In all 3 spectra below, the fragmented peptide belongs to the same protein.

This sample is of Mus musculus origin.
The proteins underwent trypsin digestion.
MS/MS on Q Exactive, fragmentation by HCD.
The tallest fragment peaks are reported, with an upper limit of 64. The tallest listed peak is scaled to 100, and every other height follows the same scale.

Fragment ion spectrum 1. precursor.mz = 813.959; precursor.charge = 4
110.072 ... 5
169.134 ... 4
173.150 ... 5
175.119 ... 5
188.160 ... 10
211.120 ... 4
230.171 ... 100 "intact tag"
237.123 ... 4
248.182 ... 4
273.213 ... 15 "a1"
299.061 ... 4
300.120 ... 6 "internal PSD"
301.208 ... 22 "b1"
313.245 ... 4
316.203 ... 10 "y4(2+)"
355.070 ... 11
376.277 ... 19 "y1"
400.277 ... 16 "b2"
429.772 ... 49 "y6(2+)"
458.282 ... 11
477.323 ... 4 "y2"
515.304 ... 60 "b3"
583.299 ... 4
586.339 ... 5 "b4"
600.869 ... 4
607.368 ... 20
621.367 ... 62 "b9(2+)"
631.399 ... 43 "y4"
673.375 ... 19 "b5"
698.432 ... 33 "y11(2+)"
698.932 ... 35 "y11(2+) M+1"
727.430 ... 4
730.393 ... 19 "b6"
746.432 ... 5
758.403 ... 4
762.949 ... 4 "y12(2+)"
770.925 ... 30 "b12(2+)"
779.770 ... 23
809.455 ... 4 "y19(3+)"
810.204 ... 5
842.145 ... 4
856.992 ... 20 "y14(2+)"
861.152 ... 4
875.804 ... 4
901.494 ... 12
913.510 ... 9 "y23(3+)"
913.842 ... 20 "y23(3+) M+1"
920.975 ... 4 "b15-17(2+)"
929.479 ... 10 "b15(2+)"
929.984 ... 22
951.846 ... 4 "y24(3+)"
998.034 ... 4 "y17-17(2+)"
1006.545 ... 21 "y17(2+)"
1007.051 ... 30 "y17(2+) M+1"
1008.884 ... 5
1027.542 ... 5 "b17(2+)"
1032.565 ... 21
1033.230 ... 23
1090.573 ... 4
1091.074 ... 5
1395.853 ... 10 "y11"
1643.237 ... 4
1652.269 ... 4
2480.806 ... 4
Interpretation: [+229.1629]-AVN[+0.9840]ASGPGK[+229.1629]PSDTSEPVLVEARPGTK[+229.1629], 99%

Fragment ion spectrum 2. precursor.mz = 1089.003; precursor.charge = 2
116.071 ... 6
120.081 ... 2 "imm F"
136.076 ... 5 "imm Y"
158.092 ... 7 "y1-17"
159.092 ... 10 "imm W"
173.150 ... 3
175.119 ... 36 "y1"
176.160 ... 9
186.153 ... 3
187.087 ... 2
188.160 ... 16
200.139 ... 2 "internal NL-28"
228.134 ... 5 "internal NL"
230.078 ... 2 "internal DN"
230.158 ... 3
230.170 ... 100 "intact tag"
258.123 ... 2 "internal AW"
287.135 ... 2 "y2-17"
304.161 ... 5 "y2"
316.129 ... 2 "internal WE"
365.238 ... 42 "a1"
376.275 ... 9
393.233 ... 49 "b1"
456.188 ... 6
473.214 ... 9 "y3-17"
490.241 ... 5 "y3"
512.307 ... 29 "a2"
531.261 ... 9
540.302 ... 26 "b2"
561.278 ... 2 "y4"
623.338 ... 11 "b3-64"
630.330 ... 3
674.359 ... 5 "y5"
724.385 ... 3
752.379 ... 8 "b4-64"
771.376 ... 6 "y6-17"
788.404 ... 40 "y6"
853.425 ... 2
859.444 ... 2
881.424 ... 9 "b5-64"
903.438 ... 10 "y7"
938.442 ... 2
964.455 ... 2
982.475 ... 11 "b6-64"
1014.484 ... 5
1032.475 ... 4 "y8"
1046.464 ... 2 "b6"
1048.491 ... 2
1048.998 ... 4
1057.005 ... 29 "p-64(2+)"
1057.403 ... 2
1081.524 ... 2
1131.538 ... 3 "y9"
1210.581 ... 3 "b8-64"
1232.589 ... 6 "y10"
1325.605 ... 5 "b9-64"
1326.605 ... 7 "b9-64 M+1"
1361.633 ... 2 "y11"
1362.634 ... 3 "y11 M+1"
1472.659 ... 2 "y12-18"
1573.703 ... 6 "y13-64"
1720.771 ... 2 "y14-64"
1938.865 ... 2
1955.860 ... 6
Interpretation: [+229.1629]-YFM[+15.9949]EQ[+0.9840]TVEDNLAWER, 99%

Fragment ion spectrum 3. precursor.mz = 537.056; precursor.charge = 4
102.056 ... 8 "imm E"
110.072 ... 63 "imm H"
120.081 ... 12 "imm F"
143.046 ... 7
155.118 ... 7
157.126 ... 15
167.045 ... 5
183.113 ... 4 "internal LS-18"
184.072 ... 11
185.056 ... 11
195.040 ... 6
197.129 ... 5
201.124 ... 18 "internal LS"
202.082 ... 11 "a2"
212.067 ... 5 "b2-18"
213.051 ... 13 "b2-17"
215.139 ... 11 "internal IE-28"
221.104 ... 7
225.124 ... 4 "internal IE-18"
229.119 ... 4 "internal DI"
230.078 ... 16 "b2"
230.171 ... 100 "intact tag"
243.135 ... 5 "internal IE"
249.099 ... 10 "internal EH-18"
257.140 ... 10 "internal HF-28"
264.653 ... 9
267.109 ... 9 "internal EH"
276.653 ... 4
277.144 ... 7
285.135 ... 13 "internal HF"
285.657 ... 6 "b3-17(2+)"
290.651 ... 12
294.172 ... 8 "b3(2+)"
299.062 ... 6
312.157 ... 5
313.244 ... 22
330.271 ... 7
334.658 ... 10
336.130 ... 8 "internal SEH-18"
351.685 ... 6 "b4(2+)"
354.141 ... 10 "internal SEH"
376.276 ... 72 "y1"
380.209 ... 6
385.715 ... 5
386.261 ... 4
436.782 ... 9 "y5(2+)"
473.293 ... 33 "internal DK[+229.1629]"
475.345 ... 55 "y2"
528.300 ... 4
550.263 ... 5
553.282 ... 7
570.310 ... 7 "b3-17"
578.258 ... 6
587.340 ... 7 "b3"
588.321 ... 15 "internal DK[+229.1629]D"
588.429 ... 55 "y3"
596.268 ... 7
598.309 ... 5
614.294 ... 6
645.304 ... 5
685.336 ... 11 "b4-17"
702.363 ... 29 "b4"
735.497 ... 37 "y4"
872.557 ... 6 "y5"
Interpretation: NDK[+229.1629]DIELSEHFLVK[+229.1629], 99%

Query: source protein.
Myomesin 2 (Myom2, Q14BI5).

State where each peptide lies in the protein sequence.
YFMEQTVEDNLAWER (129-143), AVNASGPGKPSDTSEPVLVEARPGTK (889-914), NDKDIELSEHFLVK (1381-1394).

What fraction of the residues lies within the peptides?
Covered residues: 55/1463 (4%).